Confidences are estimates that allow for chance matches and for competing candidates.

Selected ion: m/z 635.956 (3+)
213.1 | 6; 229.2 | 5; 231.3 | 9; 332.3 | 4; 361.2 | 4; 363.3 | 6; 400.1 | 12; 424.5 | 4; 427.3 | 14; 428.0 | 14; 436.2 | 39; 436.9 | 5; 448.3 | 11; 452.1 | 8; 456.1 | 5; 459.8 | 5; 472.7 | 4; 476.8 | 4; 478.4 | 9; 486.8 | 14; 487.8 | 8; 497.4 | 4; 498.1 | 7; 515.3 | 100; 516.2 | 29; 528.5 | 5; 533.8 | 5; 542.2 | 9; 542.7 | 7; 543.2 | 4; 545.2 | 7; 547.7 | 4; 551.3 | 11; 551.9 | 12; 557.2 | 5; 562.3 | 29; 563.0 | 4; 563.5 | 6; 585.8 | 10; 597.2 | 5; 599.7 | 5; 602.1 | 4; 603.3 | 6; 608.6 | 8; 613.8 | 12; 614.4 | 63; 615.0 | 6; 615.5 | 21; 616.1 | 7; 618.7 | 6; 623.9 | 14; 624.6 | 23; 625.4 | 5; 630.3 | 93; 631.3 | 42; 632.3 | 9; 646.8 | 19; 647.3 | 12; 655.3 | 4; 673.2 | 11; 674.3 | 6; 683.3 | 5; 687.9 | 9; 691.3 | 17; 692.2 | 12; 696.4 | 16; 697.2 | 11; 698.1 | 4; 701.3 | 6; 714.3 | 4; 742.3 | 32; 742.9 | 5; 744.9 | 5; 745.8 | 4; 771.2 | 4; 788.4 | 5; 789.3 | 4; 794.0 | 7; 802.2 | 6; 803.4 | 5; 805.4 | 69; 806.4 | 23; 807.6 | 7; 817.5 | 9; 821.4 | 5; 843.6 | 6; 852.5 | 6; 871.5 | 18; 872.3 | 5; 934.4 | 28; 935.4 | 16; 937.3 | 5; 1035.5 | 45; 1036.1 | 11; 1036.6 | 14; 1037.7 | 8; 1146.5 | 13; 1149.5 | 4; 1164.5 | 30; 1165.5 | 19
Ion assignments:
m/z 361.2: y3
m/z 400.1: b3
m/z 436.2: b7++
m/z 448.3: y4
m/z 486.8: b8++
m/z 515.3: b4
m/z 516.2: b4 iso1
m/z 545.2: y5-NH3
m/z 551.3: b9++
m/z 562.3: y5
m/z 614.4: b5
m/z 630.3: precursor-H2O+++
m/z 646.8: y11++
m/z 673.2: b11++ or y6-H2O
m/z 691.3: y6
m/z 696.4: y12++
m/z 742.3: b6
m/z 805.4: y7
m/z 806.4: y7 iso1
m/z 871.5: b7
m/z 872.3: b7 iso1
m/z 934.4: y8
m/z 935.4: y8 iso1
m/z 1035.5: y9
m/z 1146.5: y10-H2O
m/z 1164.5: y10
m/z 1165.5: y10 iso1
Proposed peptide: RQDDVKETENENSGER
Certainty: near certain
Calculated mass: 1904.8460 Da
Matched intensity: 58%
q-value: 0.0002
Precursor neutral mass: 1904.846 Da
Stretches of unproven order: R1-D3, G14-R16

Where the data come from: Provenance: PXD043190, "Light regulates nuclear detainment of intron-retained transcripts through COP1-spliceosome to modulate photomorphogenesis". Sample species: Arabidopsis thaliana. Sample conditions: genotype: DCS6 overexpression (YFP tag); treatment: immunoprecipitation bait DCS6 (YFP tag). Proteolysis: trypsin. The instrument in this experiment was Orbitrap Fusion; ions were fragmented by HCD. MS2 resolution: low (0.5 m/z tolerance).